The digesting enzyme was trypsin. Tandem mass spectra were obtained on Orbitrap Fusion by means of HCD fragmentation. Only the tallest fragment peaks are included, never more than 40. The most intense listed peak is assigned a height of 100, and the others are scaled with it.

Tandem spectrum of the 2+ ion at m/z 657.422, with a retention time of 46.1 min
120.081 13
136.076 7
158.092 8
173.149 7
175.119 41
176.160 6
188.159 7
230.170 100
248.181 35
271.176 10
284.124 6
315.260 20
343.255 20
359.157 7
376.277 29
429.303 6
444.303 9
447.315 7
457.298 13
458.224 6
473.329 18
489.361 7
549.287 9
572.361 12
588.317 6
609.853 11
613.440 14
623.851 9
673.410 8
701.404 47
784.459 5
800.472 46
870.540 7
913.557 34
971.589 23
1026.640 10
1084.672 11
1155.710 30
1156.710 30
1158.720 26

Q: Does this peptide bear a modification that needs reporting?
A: Yes, it carries a TMT 6/10/11-plex tag on the N-terminus.

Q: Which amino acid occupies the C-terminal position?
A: Arginine, symbol R.

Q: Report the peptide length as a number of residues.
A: Number of residues: 9.

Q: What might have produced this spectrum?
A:
- [TMT6plex]-LTQEVLLLR - 99%

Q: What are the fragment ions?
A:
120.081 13 ?
136.076 7 ?
158.092 8 y1-NH3
173.149 7 ?
175.119 41 y1
176.160 6 ?
188.159 7 ?
230.170 100 intact tag
248.181 35 ?
271.176 10 y2-NH3
284.124 6 ?
315.260 20 a1
343.255 20 b1
359.157 7 int. TQE
376.277 29 ?
429.303 6 ?
444.303 9 b2
447.315 7 ?
457.298 13 ?
458.224 6 int. TQEV
473.329 18 ?
489.361 7 ?
549.287 9 ?
572.361 12 b3
588.317 6 ?
609.853 11 ?
613.440 14 y5
623.851 9 ?
673.410 8 a4
701.404 47 b4
784.459 5 ?
800.472 46 b5
870.540 7 y7
913.557 34 b6
971.589 23 y8
1026.640 10 b7
1084.672 11 ?
1155.710 30 ?
1156.710 30 ?
1158.720 26 ?

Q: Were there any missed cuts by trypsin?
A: None present.

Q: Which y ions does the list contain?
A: y1, y5, y7 and y8.